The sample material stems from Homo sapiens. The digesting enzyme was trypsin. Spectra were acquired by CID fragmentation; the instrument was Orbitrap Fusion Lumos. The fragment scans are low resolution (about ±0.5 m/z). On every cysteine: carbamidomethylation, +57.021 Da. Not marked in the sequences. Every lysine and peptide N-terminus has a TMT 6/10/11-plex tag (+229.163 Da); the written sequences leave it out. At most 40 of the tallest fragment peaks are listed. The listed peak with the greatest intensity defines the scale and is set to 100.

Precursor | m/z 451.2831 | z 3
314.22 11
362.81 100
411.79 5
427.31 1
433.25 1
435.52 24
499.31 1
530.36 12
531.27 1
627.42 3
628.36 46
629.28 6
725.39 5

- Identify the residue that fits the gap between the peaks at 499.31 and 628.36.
  A gap of 129.05 fits glutamate (E), residue mass 129.04.

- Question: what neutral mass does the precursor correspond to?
  Mass (neutral) 1350.827 Da, computed as (m/z − 1.00728) × 3.

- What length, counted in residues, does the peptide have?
  Residue count: 9.

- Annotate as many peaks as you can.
  433.25 [y2], 530.36 [y3], 627.42 [y4], 314.22 [y4(2+)], 362.81 [y5(2+)], 499.31 [b3], 628.36 [b4], 725.39 [b5], 411.79 [b6(2+)], 531.27 [y3 isotope], 629.28 [b4 isotope]

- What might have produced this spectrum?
  1. VGLEPPPGK | 99%

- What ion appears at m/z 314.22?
  m/z: 314.22 | Ion: y4(2+) | Description: the last 4 residues (PPGK), charge 2+

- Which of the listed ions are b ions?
  b3, b4, b5 and b6.